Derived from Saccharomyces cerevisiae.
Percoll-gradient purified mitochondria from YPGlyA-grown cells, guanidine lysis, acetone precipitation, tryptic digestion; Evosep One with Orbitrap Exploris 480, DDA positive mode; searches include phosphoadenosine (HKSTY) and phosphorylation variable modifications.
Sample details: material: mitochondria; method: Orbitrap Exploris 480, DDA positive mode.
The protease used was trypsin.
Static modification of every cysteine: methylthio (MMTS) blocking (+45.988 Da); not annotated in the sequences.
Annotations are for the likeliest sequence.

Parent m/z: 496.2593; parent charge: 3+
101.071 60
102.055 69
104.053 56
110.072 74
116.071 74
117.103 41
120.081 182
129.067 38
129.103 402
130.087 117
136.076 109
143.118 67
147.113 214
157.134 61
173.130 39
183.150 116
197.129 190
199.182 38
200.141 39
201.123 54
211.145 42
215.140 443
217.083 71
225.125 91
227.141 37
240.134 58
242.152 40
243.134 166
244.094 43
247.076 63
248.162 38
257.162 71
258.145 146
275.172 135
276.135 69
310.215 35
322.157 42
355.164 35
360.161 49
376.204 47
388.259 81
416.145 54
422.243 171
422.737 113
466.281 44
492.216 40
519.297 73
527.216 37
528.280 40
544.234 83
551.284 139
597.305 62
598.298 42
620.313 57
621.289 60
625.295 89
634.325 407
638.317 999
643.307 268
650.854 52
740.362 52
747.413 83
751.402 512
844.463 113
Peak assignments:
* 147.113 = y1 +K
* 275.172 = y2 +Q
* 388.259 = y3 +L
* 519.297 = y4 +M
* 634.325 = y5 +D
* 747.413 = y6 +I
* 844.463 = y7 +P
* 422.737 = y7^2+
* 528.280 = b5
* 643.307 = b6 +D
* 322.157 = b6^2+
* 740.362 = b7 +P
* 129.103 = y1-H2O
* 130.087 = y1-NH3
* 257.162 = y2-H2O
* 258.145 = y2-NH3
* 211.145 = b2-NH3
* 625.295 = b6-H2O
* 360.161 = int(IDM)
* 416.145 = int(DQGD)
* 101.071 = imm. Q
* 104.053 = imm. M
Assignment: VKDQGDPIDMLQK
Assignment confidence: near certain, 99%
Mass error: +4.3 ppm
Source protein: ATP-dependent bile acid permease (YBT1, P32386)
Location: 913-925
Species: Saccharomyces cerevisiae
Measured neutral mass: 1485.756 Da